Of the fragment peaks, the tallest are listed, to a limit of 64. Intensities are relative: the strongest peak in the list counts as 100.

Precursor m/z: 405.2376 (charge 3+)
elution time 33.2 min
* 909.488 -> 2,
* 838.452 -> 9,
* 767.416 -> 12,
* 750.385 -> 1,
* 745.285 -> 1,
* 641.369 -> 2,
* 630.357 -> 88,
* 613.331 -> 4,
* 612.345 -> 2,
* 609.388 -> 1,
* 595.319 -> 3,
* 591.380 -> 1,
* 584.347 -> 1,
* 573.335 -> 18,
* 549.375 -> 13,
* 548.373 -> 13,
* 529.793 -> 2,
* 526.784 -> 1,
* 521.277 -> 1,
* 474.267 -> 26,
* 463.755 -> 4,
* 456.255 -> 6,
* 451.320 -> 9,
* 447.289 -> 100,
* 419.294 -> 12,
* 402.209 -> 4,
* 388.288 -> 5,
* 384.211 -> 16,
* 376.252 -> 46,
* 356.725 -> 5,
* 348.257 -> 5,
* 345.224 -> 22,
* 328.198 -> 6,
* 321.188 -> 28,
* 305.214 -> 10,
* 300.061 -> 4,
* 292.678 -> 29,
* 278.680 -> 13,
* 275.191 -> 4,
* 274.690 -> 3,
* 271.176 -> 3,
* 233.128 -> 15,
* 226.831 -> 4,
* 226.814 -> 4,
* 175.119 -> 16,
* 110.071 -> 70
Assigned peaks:
110.071,H immonium
175.119,y(1)
271.176,y(2)-17
292.678,b(3)^2+
305.214,intact tag
321.188,b(4)^2+
328.198,y(3)-17
345.224,y(3)
348.257,a(1)
376.252,b(1)
384.211,y(7)^2+
419.294,a(2)
447.289,b(2)
456.255,y(4)-18
463.755,b(7)^2+
474.267,y(4)
573.335,y(5)
584.347,b(3)
612.345,y(6)-18
613.331,y(6)-17
630.357,y(6)
641.369,b(4)
750.385,y(7)-17
767.416,y(7)
838.452,y(8)
Proposed sequence: [+304.2071]-AAHGVEGIR (very high, 99%)
Elemental formula: C46[13C]7H89N15[15N]2O15 | Monoisotopic mass: 1212.6900 Da | Precursor mass error: +0.8 ppm | Explained intensity: 83% | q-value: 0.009 | Source protein: Soluble lytic murein transglycosylase (Bd2711, Q6MJQ8) | Neutral mass: 1212.691 Da | Order not shown by the fragments: none

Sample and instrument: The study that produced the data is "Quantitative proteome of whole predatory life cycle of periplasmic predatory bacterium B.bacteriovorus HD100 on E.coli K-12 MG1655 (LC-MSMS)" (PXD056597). The sample analysed here came from Bdellovibrio bacteriovorus HD100. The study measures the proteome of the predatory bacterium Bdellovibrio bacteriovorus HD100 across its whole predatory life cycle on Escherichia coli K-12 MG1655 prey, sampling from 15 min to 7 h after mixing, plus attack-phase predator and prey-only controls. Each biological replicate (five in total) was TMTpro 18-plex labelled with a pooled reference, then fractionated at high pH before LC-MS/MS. Sample conditions: strain: HD100 and K-12 MG1655; material: cell pellet; genotype: wild type; medium: Ca/HEPES buffer. Protein cleavage by trypsin. The peptides were measured on Orbitrap Fusion Lumos.